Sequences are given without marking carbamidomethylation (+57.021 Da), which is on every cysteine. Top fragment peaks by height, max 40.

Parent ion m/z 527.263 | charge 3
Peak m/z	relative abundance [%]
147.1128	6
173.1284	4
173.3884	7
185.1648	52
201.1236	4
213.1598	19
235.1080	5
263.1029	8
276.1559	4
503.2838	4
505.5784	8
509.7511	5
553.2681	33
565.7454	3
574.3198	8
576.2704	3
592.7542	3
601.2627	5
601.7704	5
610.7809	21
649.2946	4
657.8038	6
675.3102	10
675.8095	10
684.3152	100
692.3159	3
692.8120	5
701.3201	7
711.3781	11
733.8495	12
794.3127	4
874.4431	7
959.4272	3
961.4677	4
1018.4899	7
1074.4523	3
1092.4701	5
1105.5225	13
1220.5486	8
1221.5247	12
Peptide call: LVFDSGSYHANLEK
Match probability: 0.99
Other candidates: -
Mods: none
Molecular formula: C71H106N18O23
Calculated mass: 1578.7678 Da
Explained intensity: 80%
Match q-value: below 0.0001
Order taken from the database: N11-L12
Ion assignments:
- 684.3152: y12^2
- 185.1648: a2
- 553.2681: y10^2
- 610.7809: y11^2
- 213.1598: b2
- 1105.5225: y10
- 733.8495: y13^2
- 711.3781: y6
- 675.8095: y12-H2O^2 iso1
- 675.3102: y12-H2O^2
- 263.1029: internal-FD
- 574.3198: y5
- 1220.5486: y11
- 1018.4899: y9
- 874.4431: y7
- 147.1128: y1
- 601.7704: y11-H2O^2
- 509.7511: y9^2
- 235.1080: internal-FD-CO
- 961.4677: y8
- 503.2838: y4
- 276.1559: y2

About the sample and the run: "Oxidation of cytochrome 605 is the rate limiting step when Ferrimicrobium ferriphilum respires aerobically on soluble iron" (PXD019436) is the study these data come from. Organism(s): Ferrimicrobium acidiphilum DSM 19497. Sample details: run type: fraction series; strain: DSM 19497; material: cells; fraction: basic reverse phase fraction 10. Proteins were digested with trypsin. Fragment spectra were generated by HCD and measured on Orbitrap Fusion.